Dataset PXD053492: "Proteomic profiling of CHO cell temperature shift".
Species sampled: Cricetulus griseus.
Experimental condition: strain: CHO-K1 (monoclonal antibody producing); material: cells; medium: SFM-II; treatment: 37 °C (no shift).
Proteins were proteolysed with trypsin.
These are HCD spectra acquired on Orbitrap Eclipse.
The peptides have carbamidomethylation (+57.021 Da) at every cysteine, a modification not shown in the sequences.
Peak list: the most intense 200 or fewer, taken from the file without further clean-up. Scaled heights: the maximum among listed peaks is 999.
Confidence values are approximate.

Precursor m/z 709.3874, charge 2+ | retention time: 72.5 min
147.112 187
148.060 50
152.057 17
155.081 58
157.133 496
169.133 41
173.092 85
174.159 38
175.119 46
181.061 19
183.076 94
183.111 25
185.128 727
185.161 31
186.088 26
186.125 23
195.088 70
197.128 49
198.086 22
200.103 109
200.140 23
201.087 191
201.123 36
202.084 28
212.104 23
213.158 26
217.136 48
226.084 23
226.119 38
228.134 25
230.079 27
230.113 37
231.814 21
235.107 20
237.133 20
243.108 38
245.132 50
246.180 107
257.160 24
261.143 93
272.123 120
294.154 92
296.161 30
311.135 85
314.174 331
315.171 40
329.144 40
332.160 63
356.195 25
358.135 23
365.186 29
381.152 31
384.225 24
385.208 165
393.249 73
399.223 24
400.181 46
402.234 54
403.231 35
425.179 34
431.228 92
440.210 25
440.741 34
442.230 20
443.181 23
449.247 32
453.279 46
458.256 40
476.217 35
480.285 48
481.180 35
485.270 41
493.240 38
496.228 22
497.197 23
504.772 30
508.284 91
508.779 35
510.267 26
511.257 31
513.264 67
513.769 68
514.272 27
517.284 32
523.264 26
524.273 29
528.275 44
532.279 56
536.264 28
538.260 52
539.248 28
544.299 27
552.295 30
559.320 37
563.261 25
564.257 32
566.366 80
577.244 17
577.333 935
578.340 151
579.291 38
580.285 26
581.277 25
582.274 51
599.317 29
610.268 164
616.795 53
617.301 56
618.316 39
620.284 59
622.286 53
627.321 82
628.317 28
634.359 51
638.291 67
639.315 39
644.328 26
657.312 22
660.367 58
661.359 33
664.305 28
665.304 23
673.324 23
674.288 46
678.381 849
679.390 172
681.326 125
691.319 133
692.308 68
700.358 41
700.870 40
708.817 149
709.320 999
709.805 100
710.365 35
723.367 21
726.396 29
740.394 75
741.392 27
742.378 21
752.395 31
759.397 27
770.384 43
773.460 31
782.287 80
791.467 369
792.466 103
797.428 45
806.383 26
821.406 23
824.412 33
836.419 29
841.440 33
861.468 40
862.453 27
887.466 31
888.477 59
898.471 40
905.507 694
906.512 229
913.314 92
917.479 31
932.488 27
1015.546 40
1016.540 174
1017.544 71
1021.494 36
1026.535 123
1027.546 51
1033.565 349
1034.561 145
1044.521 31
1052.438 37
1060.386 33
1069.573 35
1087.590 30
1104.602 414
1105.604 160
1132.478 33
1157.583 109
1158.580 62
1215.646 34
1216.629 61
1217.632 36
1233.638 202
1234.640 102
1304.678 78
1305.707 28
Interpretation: LAEAQNITPSFVK
ID confidence: 0.99
Mods: none
Error: -0.7 ppm
Share of listed intensity explained: 60%
From protein: ATP-dependent zinc metalloprotease YME1L1 (Yme1l1, A0A9J7FM77)
Protein positions: 175-187
Peaks accounted for:
* 577.333 = y(5)
* 678.381 = y(6)
* 185.128 = b(2)
* 905.507 = y(8)
* 157.133 = a(2)
* 1104.602 = y(10)
* 791.467 = y(7)
* 1033.565 = y(9)
* 314.174 = b(3)
* 906.512 = y(8) iso1
* 1233.638 = y(11)
* 201.087 = int AE
* 147.112 = y(1)
* 1016.540 = y(9)-NH3
* 679.390 = y(6) iso1
* 385.208 = b(4)
* 1105.604 = y(10) iso1
* 578.340 = y(5) iso1
* 1034.561 = y(9) iso1
* 272.123 = int AEA
* 200.103 = int AQ
* 246.180 = y(2)
* 792.466 = y(7) iso1
* 1234.640 = y(11) iso1
* 183.076 = int AE-H2O
* 431.228 = int PSFV
* 508.284 = y(9)-H2O^2
* 311.135 = int EAQ-H2O
* 173.092 = int AE-CO
* 1304.678 = y(12)
* 740.394 = b(7)
* 393.249 = y(3)
* 1017.544 = y(9)-NH3 iso1
* 513.264 = b(5)
* 332.160 = int PSF
* 1216.629 = y(11)-NH3
* 888.477 = y(8)-NH3
* 660.367 = y(6)-H2O
* 480.285 = y(4)
* 400.181 = int AEAQ
* 485.270 = a(5)
* 329.144 = int EAQ
* 1015.546 = y(9)-H2O
* 700.870 = precursor-NH3^2
* 243.108 = int QN
* 559.320 = y(5)-H2O
* 1217.632 = y(11)-NH3 iso1
* 508.779 = y(9)-NH3^2
* 1215.646 = y(11)-H2O
* 824.412 = b(8)-NH3
* 841.440 = b(8)
* 661.359 = y(6)-NH3
* 517.284 = y(9)^2
* 773.460 = y(7)-H2O
* 296.161 = b(3)-H2O
* 741.392 = b(7) iso1
* 514.272 = b(5) iso1
* 644.328 = y(12)-NH3^2
* 228.134 = int NI
* 356.195 = int QNI
* 399.223 = int ITPS
* 200.140 = int NI-CO
* 723.367 = b(7)-NH3
* 235.107 = int SF